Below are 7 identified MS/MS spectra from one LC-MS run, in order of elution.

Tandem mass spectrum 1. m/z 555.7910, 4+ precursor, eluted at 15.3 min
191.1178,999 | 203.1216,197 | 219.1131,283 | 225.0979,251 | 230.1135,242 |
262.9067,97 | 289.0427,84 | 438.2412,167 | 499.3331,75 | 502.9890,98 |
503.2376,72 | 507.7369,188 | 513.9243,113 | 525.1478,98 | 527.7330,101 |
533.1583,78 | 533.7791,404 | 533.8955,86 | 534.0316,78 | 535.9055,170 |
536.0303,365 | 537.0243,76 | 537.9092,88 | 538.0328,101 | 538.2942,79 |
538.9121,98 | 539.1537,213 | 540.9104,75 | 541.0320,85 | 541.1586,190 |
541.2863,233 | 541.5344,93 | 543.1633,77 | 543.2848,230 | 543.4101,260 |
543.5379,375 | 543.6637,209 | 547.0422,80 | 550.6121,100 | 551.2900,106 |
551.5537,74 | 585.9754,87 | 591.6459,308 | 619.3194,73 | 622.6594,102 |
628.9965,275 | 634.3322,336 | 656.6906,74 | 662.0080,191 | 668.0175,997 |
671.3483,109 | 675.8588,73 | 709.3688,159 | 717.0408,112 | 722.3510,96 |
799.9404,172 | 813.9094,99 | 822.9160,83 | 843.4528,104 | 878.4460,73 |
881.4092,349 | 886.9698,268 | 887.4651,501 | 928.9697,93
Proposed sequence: AFTQSSHLSRHQRIHTGEK
ID confidence: highly likely
Matched intensity: 36%; Species: Homo sapiens
Ions assigned:
799.9404: y13++
843.4528: y14++
886.9698: y15++
591.6459: y15+++
634.3322: y16+++
668.0175: y17+++
717.0408: y18+++
538.0328: y18++++
219.1131: b2
191.1178: a2
551.2900: prec-H2O++++
887.4651: y15++ M+1

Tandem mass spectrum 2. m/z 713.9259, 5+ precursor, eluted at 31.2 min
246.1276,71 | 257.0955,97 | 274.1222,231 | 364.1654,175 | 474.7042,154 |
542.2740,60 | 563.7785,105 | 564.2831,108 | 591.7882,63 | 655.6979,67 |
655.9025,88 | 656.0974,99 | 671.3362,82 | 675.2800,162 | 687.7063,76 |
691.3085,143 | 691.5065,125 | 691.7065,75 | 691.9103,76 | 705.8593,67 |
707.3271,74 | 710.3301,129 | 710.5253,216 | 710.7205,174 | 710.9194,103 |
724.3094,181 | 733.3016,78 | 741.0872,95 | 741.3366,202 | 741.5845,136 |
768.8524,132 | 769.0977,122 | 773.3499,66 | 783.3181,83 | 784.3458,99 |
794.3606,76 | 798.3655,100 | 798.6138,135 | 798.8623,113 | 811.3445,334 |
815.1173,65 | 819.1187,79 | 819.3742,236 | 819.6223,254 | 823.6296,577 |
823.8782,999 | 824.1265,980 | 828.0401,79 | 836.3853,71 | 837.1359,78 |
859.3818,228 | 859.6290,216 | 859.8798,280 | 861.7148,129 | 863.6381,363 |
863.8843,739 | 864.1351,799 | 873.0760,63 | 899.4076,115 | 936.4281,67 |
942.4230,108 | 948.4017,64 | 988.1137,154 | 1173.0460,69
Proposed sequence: IC(+57.02)TTQHQLTMHIRQHNTDTGGADHSC(+57.02)SIC(+57.02)GK as its M+1 isotope
ID confidence: highly likely
Matched intensity: 25%; Species: Homo sapiens
Ions assigned:
364.1654: y3
564.2831: y5
724.3094: y6
811.3445: y7
948.4017: y8
474.7042: y8++
675.2800: y13++
783.3181: y15++
784.3458: y21+++
828.0401: y22+++
861.7148: y23+++
899.4076: y24+++
274.1222: b2
741.3366: b6
542.2740: b9++
873.0760: b23+++
246.1276: a2
710.3301: prec-NH3^5
710.5253: prec-NH3^5 M+1
710.7205: prec-NH3^5 M+2
710.9194: prec-NH3^5 M+3

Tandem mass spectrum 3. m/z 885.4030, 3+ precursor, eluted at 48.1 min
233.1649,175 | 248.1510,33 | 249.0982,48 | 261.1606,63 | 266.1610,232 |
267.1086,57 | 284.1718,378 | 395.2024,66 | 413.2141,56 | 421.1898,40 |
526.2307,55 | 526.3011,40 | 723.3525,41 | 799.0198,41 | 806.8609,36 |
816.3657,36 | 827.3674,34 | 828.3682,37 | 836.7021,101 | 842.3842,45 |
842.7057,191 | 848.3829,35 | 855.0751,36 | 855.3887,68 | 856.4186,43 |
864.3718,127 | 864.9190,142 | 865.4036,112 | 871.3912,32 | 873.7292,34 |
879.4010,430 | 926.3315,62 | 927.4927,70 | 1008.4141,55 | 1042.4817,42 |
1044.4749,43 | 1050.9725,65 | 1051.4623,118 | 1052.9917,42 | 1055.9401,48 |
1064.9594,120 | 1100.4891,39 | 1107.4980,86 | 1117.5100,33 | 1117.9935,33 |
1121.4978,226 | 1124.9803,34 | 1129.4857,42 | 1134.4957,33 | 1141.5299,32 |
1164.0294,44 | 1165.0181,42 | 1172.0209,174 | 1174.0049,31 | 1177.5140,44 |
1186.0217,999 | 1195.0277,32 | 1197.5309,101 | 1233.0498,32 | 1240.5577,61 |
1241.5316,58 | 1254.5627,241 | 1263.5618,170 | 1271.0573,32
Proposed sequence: LFC(+57.02)ETC(+57.02)DRLTC(+57.02)RDC(+57.02)QLLEHK
ID confidence: almost certain
Matched intensity: 63%; Species: Homo sapiens
Ions assigned:
284.1718: y2
413.2141: y3
526.3011: y4
1042.4817: y8
1052.9917: y16++
1117.5100: y17++
1197.5309: y18++
1271.0573: y19++
261.1606: b2
421.1898: b3
926.3315: b7
806.8609: b12++
864.3718: b13++
1008.4141: b15++
1064.9594: b16++
1121.4978: b17++
1186.0217: b18++
1254.5627: b19++
266.1610: y2-H2O
395.2024: y3-H2O
856.4186: y13-NH3++
1044.4749: y16-NH3++
1177.5140: b9-H2O
1055.9401: b16-H2O++
233.1649: a2
879.4010: prec-H2O+++
249.0982: internal EH-H2O
267.1086: internal EH

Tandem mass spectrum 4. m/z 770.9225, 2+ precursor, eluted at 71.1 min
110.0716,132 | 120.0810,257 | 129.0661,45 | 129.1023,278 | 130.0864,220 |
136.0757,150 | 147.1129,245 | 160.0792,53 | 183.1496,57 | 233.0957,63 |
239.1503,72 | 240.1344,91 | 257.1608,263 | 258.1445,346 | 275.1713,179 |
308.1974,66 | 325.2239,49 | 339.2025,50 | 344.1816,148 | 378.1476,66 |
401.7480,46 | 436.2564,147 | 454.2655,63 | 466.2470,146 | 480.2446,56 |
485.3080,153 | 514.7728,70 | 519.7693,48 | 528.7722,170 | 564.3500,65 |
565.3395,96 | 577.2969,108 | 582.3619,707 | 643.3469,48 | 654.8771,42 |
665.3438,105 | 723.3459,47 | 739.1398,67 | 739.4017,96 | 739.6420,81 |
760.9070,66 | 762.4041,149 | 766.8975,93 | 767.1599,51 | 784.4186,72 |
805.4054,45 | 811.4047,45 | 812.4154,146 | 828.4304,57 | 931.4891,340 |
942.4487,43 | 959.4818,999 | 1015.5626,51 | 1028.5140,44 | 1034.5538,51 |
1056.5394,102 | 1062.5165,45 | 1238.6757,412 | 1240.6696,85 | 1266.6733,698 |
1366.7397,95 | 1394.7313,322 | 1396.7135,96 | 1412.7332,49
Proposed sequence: MTYLRFFPPLQK
ID confidence: almost certain
Matched intensity: 77%; Species: Homo sapiens
Ions assigned:
147.1129: y1
275.1713: y2
485.3080: y4
582.3619: y5
654.8771: y10++
233.0957: b2
665.3438: b5
812.4154: b6
959.4818: b7
480.2446: b7++
1056.5394: b8
528.7722: b8++
577.2969: b9++
1266.6733: b10
1394.7313: b11
129.1023: y1-H2O
130.0864: y1-NH3
257.1608: y2-H2O
258.1445: y2-NH3
565.3395: y5-NH3
378.1476: b3-H2O
942.4487: b7-NH3
519.7693: b8-H2O++
784.4186: a6
931.4891: a7
1238.6757: a10
1366.7397: a11
762.4041: prec-NH3++
308.1974: internal PPL
339.2025: internal PLQ
436.2564: internal PPLQ
120.0810: Imm-F
136.0757: Imm-Y

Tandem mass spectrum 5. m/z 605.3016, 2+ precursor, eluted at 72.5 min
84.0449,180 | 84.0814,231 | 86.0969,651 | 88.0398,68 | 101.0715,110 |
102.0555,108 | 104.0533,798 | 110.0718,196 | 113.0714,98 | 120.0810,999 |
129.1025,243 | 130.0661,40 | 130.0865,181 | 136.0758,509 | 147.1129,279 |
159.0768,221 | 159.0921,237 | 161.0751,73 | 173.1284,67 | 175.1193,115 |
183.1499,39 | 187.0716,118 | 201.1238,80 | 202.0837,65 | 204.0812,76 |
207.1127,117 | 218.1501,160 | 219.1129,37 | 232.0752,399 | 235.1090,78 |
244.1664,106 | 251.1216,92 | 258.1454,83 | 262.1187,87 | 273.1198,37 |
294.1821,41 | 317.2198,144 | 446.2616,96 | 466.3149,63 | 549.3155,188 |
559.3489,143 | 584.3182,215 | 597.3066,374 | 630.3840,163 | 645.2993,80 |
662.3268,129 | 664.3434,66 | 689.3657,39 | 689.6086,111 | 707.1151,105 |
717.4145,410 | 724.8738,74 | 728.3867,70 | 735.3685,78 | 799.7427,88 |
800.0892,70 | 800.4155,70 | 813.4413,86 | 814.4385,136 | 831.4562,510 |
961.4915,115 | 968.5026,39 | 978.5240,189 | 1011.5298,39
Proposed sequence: (+43.01)-GMFNSALEVAK
ID confidence: almost certain
Matched intensity: 62%; Species: Homo sapiens
Ions assigned:
147.1129: y1
218.1501: y2
317.2198: y3
446.2616: y4
559.3489: y5
630.3840: y6
717.4145: y7
831.4562: y8
978.5240: y9
232.0752: b2
129.1025: y1-H2O
130.0865: y1-NH3
201.1238: y2-NH3
813.4413: y8-H2O
814.4385: y8-NH3
961.4915: y9-NH3
204.0812: a2
159.0768: internal SA
202.0837: internal NS
262.1187: internal FN
273.1198: internal NSA
84.0449: Imm-E-H2O
84.0814: Imm-K-NH3
86.0969: Imm-L/I
102.0555: Imm-E
104.0533: Imm-M
120.0810: Imm-F

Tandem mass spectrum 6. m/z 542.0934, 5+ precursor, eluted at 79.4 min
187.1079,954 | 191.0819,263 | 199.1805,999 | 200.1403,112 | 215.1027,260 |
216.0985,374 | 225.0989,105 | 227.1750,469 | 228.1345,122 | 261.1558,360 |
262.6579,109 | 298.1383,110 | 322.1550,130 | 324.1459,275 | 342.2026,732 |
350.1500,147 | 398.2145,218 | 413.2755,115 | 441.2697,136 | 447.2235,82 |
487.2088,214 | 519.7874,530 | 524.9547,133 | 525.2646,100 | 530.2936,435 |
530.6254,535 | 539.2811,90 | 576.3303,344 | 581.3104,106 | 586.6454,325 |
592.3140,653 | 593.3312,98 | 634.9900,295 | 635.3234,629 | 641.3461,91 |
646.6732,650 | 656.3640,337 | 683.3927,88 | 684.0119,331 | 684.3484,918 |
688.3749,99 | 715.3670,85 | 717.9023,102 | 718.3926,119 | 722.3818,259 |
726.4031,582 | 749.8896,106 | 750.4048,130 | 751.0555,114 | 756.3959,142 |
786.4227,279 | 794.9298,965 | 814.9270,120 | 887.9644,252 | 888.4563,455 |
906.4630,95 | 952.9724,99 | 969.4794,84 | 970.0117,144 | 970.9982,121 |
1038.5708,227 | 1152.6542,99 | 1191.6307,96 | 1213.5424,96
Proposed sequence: LIDVTNIYWHSNVIIERIEHNK
ID confidence: almost certain
Matched intensity: 66%; Species: Homo sapiens
Ions assigned:
261.1558: y2
398.2145: y3
1038.5708: y8
519.7874: y8++
576.3303: y9++
726.4031: y12++
794.9298: y13++
530.2936: y13+++
887.9644: y14++
592.3140: y14+++
646.6732: y15+++
722.3818: y17+++
227.1750: b2
342.2026: b3
441.2697: b4
656.3640: b6
786.4227: y13-NH3++
199.1805: a2
413.2755: a4
187.1079: internal DV-CO
200.1403: internal NI-CO
215.1027: internal DV
216.0985: internal TN
225.0989: internal HS
228.1345: internal NI
322.1550: internal YW-CO
324.1459: internal WH
350.1500: internal YW
487.2088: internal YWH
530.6254: y13+++ M+1

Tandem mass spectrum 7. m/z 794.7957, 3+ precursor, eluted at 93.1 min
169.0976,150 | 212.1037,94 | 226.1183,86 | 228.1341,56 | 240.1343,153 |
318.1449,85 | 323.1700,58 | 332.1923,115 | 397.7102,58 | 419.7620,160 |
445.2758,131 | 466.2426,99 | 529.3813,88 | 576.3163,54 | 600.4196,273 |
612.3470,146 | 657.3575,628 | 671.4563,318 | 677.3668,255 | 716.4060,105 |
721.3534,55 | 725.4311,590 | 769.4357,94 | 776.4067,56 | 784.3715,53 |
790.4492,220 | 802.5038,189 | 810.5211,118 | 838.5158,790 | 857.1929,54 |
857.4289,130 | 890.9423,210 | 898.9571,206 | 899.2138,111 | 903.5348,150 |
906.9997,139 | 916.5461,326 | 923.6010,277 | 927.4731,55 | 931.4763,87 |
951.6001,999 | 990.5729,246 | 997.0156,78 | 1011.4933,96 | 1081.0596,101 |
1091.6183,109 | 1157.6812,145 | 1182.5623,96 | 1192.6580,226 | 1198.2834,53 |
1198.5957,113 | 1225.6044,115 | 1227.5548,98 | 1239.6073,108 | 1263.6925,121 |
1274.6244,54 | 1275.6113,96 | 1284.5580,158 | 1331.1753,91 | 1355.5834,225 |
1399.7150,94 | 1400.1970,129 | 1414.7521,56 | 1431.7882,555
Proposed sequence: GSRTPIIIIPAATTSLITMLNAK
ID confidence: almost certain
Matched intensity: 52%; Species: Homo sapiens
Ions assigned:
332.1923: y3
445.2758: y4
576.3163: y5
677.3668: y6
790.4492: y7
903.5348: y8
990.5729: y9
1091.6183: y10
1192.6580: y11
1263.6925: y12
1431.7882: y14
716.4060: y14++
612.3470: b6
725.4311: b7
838.5158: b8
419.7620: b8++
951.6001: b9
1414.7521: y14-NH3
810.5211: a8
923.6010: a9
169.0976: internal PA
228.1341: internal LN
240.1343: internal PAA

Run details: The sample comes from Homo sapiens. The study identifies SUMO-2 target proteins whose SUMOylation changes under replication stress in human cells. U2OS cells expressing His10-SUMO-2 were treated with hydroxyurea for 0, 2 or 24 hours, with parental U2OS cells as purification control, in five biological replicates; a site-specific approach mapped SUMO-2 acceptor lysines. Sample conditions: strain: U2OS; treatment: hydroxyurea; time: 24 h; extract: His10-SUMO-2 conjugate purification (denaturing). The digestion used trypsin. Which fragmentation method? HCD.